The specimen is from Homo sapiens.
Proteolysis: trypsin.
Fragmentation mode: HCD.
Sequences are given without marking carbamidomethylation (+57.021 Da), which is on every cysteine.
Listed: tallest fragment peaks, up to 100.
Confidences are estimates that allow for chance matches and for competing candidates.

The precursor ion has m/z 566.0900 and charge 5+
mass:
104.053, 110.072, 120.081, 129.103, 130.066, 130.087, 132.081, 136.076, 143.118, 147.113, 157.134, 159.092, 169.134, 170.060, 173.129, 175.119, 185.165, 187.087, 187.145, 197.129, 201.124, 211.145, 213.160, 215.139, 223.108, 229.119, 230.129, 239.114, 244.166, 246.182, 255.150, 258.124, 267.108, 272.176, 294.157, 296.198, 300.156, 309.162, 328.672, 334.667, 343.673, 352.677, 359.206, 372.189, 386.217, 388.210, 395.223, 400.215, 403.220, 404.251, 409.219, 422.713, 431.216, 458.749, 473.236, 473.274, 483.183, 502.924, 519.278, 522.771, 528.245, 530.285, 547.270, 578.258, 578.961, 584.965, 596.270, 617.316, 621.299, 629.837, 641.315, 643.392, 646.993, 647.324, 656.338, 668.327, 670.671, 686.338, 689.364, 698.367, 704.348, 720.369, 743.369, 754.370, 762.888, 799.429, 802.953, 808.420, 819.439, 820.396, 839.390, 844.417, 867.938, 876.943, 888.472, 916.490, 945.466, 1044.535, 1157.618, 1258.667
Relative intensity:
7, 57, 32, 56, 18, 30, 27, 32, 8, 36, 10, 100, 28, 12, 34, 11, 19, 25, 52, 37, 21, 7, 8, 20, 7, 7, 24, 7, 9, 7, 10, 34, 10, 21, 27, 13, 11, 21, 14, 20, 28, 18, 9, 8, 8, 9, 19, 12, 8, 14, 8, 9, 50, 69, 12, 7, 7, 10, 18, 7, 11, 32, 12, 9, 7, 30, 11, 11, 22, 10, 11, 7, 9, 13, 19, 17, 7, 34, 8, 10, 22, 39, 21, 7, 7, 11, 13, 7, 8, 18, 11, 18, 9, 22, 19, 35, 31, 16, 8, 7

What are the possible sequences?
(+43.01)-LHHVSSLAWLDEHTLVTTSHDASVK
Conf.: 99%

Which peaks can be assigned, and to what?
110.072 [H immonium], 129.103 [a1], 130.087 [y1-NH3], 147.113 [y1], 159.092 [W immonium], 173.129 [int(SL-CO)], 185.165 [int(LV-CO)], 187.145 [int(TL-CO)], 197.129 [int(TL-H2O)], 201.124 [int(SL)], 213.160 [int(LV)], 215.139 [int(TL)], 229.119 [int(LD)], 230.129 [int(AW-CO)], 239.114 [int(HT)], 246.182 [y2], 258.124 [int(AW)], 267.108 [int(EH)], 294.157 [b2], 300.156 [b5-H2O++], 309.162 [b5++], 328.672 [y6++], 343.673 [b6-H2O++], 352.677 [b6++], 372.189 [y7++], 400.215 [b7-H2O++], 403.220 [a3], 404.251 [y4], 409.219 [b7++], 422.713 [y8++], 431.216 [b3], 473.236 [y9++], 483.183 [int(DEHT)], 519.278 [y5], 522.771 [y10++], 530.285 [b4], 547.270 [y15+++], 584.965 [y16+++], 617.316 [b5], 629.837 [y12++], 646.993 [y17+++], 647.324 [y17+++ M+1], 656.338 [y6], 670.671 [y18+++], 686.338 [b6-H2O], 689.364 [y13-H2O++], 698.367 [y13++], 704.348 [b6], 743.369 [y7], 754.370 [y14-NH3++], 762.888 [y14++], 799.429 [b7-H2O], 820.396 [y15++], 844.417 [y8], 867.938 [y16-H2O++], 876.943 [y16++], 888.472 [b8], 945.466 [y9], 1044.535 [y10], 1157.618 [y11], 1258.667 [y12]